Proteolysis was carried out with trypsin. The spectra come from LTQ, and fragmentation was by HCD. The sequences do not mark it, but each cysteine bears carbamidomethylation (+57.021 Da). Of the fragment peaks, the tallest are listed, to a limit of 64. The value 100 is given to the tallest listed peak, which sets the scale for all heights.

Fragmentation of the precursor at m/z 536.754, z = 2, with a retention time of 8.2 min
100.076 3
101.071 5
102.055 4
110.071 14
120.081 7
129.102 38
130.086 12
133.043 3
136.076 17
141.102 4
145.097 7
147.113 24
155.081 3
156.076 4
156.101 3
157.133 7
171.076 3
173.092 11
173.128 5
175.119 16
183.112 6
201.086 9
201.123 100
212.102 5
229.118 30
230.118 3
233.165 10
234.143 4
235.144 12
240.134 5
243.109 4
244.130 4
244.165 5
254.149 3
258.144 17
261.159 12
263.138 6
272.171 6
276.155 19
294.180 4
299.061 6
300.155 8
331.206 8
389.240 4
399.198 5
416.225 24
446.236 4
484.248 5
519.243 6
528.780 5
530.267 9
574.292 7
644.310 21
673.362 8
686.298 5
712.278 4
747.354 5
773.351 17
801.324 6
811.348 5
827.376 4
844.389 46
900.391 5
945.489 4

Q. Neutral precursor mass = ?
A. It comes to 1071.493 Da, via (m/z − 1.00728) × 2.

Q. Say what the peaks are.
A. 175.119 = y1, 416.225 = y4, 530.267 = y5, 644.310 = y6, 773.351 = y7, 844.389 = y8, 229.118 = b2, 300.155 = b3, 399.198 = y4-17, 201.123 = a2, 155.081 = PG internal, 173.092 = AE-28 internal, 201.086 = AE internal, 212.102 = NP internal, 102.055 = imm(E)

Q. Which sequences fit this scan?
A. DIAENNPGSR, firm, 99%

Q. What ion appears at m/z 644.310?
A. m/z 644.310 is assigned as y6, that is, the last 6 residues (NNPGSR), charge 1+.

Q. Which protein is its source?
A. Type III polyketide synthase A (PKSA, O23674), residues 184 to 193 (shared; other genes: 11).

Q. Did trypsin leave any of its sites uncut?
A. No site was missed.